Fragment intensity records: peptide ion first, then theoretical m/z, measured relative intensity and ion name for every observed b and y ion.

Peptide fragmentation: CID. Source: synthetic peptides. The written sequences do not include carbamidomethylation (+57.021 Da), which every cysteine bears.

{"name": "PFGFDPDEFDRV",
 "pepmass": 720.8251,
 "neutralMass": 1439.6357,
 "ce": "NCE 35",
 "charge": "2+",
 "mz_values": [877.4050, 564.2453, 662.2856, 1196.5219, 992.4319, 665.3253, 672.2988, 536.2827, 776.3250, 1139.5004, 245.1284, 302.1499, 1167.4629, 274.1874, 449.2183, 905.3676, 1343.5902, 598.7646, 661.2980, 389.2143, 439.2061, 570.2538, 780.3522, 1052.4360],
 "intensity_values": [100, 56, 26, 25, 17, 14, 14, 11, 7, 6, 5, 5, 5, 4, 4, 4, 4, 3, 3, 2, 2, 2, 2, 1],
 "ann": ["y7+", "b5+", "b11++", "y10+", "y8+", "y5+", "y11++", "y4+", "b7+", "y9+", "b2+", "b3+", "b10+", "y2+", "b4+", "b8+", "y11+", "y10++", "b6+", "y3+", "y7++", "y9++", "y6+", "b9+"]}

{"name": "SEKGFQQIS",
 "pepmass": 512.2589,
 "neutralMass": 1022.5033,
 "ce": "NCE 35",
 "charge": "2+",
 "mz_values": [459.7376, 805.3839, 403.1956, 677.3253, 345.1768, 347.1925, 549.2667, 807.4359, 219.1339, 679.3409, 217.0819, 475.2511, 201.6028, 918.4680, 404.2216, 339.1663],
 "intensity_values": [100, 32, 24, 13, 9, 7, 7, 6, 5, 5, 4, 4, 3, 3, 2, 1],
 "ann": ["b8++", "b7+", "b7++", "b6+", "b3+", "y3+", "b5+", "y7+", "y2+", "y6+", "b2+", "y4+", "b4++", "b8+", "y7++", "b6++"]}

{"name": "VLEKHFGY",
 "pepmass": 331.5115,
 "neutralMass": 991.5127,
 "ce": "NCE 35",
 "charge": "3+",
 "mz_values": [447.2294, 390.6874, 213.1598, 182.0812, 406.2267],
 "intensity_values": [100, 18, 4, 1, 1],
 "ann": ["y7++", "y6++", "b2+", "y1+", "b7++"]}

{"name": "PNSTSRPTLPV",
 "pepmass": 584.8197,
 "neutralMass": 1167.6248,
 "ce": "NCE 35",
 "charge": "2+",
 "mz_values": [954.5003, 215.1390, 526.3235, 957.5364, 477.7538, 643.3158, 769.4567, 870.5043, 212.1030, 328.2231, 1071.5793, 299.1350, 385.2320, 682.4246, 841.4163, 400.1827, 536.2933, 421.2118],
 "intensity_values": [100, 61, 37, 26, 21, 17, 13, 13, 11, 6, 6, 5, 5, 5, 5, 3, 3, 2],
 "ann": ["b9+", "y2+", "y5+", "y9+", "b9++", "b6+", "y7+", "y8+", "b2+", "y3+", "y10+", "b3+", "y7++", "y6+", "b8+", "b4+", "y10++", "b8++"]}

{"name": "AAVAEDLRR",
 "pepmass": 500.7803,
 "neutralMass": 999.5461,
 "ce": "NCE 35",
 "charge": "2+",
 "mz_values": [444.3041, 826.4418, 429.7432, 175.1190, 242.1499, 380.2090, 557.2566, 559.3311, 465.2618, 759.4108, 313.1870, 280.1692, 670.3406, 688.3737, 442.2296, 344.6905, 331.2201, 143.0815, 413.7245, 858.4792],
 "intensity_values": [100, 65, 44, 43, 37, 28, 25, 25, 20, 17, 15, 13, 11, 11, 8, 6, 4, 3, 2, 2],
 "ann": ["y3+", "b8+", "y7++", "y1+", "b3+", "y6++", "b6+", "y4+", "y8++", "y6+", "b4+", "y4++", "b7+", "y5+", "b5+", "y5++", "y2+", "b2+", "b8++", "y7+"]}

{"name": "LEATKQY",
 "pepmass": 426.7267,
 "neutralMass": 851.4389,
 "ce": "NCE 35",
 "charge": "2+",
 "mz_values": [610.3195, 243.1339, 539.2824, 182.0812, 671.3723, 314.1711, 739.3621, 336.1898, 415.2187, 310.1397, 438.2347, 543.3137, 370.1847],
 "intensity_values": [100, 56, 15, 14, 14, 7, 6, 4, 4, 3, 3, 3, 1],
 "ann": ["y5+", "b2+", "y4+", "y1+", "b6+", "b3+", "y6+", "b6++", "b4+", "y2+", "y3+", "b5+", "y6++"]}

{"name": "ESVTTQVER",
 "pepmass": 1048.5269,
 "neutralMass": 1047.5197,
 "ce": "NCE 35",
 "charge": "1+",
 "mz_values": [919.4843, 733.3839, 832.4523, 632.3362, 531.2885, 646.3043, 745.3727, 403.2299, 874.4153, 518.2457],
 "intensity_values": [100, 9, 8, 7, 6, 4, 4, 2, 2, 1],
 "ann": ["y8+", "y6+", "y7+", "y5+", "y4+", "b6+", "b7+", "y3+", "b8+", "b5+"]}

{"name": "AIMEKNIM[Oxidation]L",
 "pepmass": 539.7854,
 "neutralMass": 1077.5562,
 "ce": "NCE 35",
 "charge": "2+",
 "mz_values": [447.7248, 474.2381, 894.4423, 506.2643, 763.4019, 800.4335, 279.1373, 185.1284, 634.3593, 445.2115, 947.4689, 382.2046, 316.1689, 504.2668, 392.2214, 687.3494, 400.7204, 573.3065],
 "intensity_values": [100, 100, 73, 51, 36, 28, 17, 16, 14, 10, 10, 7, 6, 5, 4, 4, 2, 2],
 "ann": ["y7++", "b8++", "y7+", "y4+", "y6+", "b7+", "y2+", "b2+", "y5+", "b4+", "b8+", "y6++", "b3+", "y8++", "y3+", "b6+", "b7++", "b5+"]}

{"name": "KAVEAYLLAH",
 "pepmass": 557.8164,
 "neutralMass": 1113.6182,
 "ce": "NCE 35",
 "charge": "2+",
 "mz_values": [959.5560, 986.5306, 888.5189, 915.4935, 816.4250, 616.3453, 687.3824, 480.2816, 227.1139, 775.4349, 499.2875, 428.2504, 299.2078, 340.1979, 493.7689, 453.2820, 344.1949, 662.3508, 444.7631, 388.2211, 458.2504, 200.1394, 331.6790],
 "intensity_values": [100, 63, 36, 36, 29, 25, 22, 20, 19, 17, 16, 12, 11, 11, 10, 7, 6, 6, 4, 2, 2, 1, 1],
 "ann": ["b9+", "y9+", "b8+", "y8+", "y7+", "y5+", "y6+", "b9++", "y2+", "b7+", "b5+", "b4+", "b3+", "y3+", "y9++", "y4+", "y6++", "b6+", "b8++", "b7++", "y8++", "b2+", "b6++"]}

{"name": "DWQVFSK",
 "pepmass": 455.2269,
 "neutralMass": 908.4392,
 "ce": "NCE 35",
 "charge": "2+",
 "mz_values": [608.3402, 480.2816, 302.1135, 381.2133, 430.1721, 234.1448, 529.2405, 676.3090, 397.7134, 763.3409, 147.1128, 794.4196],
 "intensity_values": [100, 43, 40, 29, 23, 15, 15, 12, 10, 10, 4, 3],
 "ann": ["y5+", "y4+", "b2+", "y3+", "b3+", "y2+", "b4+", "b5+", "y6++", "b6+", "y1+", "y6+"]}

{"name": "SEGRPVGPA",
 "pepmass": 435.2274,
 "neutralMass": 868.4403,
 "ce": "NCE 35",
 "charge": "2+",
 "mz_values": [653.3729, 217.0819, 626.3256, 244.1292, 390.7036, 683.3471, 187.1077, 430.2045, 327.1901, 391.7114, 440.2504, 343.1976, 596.3515, 274.1034, 527.2573],
 "intensity_values": [100, 39, 29, 23, 20, 19, 14, 10, 5, 3, 3, 2, 2, 1, 1],
 "ann": ["y7+", "b2+", "b6+", "y3+", "b8++", "b7+", "y2+", "b4+", "y7++", "y8++", "y5+", "y4+", "y6+", "b3+", "b5+"]}

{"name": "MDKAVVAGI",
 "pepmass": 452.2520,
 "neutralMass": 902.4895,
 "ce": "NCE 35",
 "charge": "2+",
 "mz_values": [644.3436, 772.4564, 545.2752, 715.3807, 359.2289, 189.1234, 260.1605, 386.7047, 657.4294, 446.2068, 247.0747, 132.1019, 375.1697, 529.3344, 458.2973, 329.2183, 358.1940, 322.6754],
 "intensity_values": [100, 85, 83, 75, 69, 48, 37, 35, 27, 17, 11, 10, 7, 7, 3, 2, 2, 1],
 "ann": ["b6+", "y8+", "b5+", "b7+", "y4+", "y2+", "y3+", "b8++", "y7+", "b4+", "b2+", "y1+", "b3+", "y6+", "y5+", "y7++", "b7++", "b6++"]}

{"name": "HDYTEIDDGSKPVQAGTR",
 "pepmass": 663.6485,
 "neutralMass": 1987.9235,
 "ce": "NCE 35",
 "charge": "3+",
 "mz_values": [728.4050, 868.9261, 926.4396, 729.3308, 646.2467, 558.2938, 500.7803, 874.3577, 989.3847, 787.3945, 1133.4382, 253.0931, 856.4999, 615.8073, 631.3522, 1115.5803, 759.3308, 1000.5534, 428.7536, 532.2838, 736.8706, 364.7061, 416.1565, 857.3893, 404.2252, 333.1881, 517.2042, 672.3493, 1046.4061, 472.2696, 679.7966, 943.5320, 1230.6073, 495.1960, 523.7067, 567.2227, 793.3601, 828.8787, 1261.5331],
 "intensity_values": [100, 77, 62, 42, 37, 34, 33, 24, 24, 20, 14, 12, 10, 9, 9, 9, 8, 7, 6, 6, 6, 5, 5, 5, 4, 3, 3, 3, 3, 2, 2, 2, 2, 1, 1, 1, 1, 1, 1],
 "ann": ["y7+", "y16++", "y17++", "b13++", "b5+", "y11++", "y10++", "b7+", "b8+", "y15++", "b10+", "b2+", "y8+", "y12++", "y6+", "y11+", "b6+", "y10+", "y8++", "y5+", "y14++", "y7++", "b3+", "b16++", "y4+", "y3+", "b4+", "y13++", "b9+", "y9++", "b12++", "y9+", "y12+", "b8++", "b9++", "b10++", "b14++", "b15++", "b11+"]}

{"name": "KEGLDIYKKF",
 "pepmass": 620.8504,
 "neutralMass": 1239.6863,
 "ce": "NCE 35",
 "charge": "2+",
 "mz_values": [538.3110, 947.5197, 294.1812, 556.8030, 819.4247, 543.2773, 698.4236, 983.5560, 585.3395, 656.3614, 1112.5986, 813.4505, 258.1448, 422.2762, 474.2635, 428.2504, 1075.6146],
 "intensity_values": [100, 55, 31, 20, 18, 16, 12, 12, 10, 10, 10, 8, 4, 4, 4, 2, 2],
 "ann": ["b9++", "b8+", "y2+", "y9++", "b7+", "b5+", "y5+", "y8+", "y4+", "b6+", "y9+", "y6+", "b2+", "y3+", "b8++", "b4+", "b9+"]}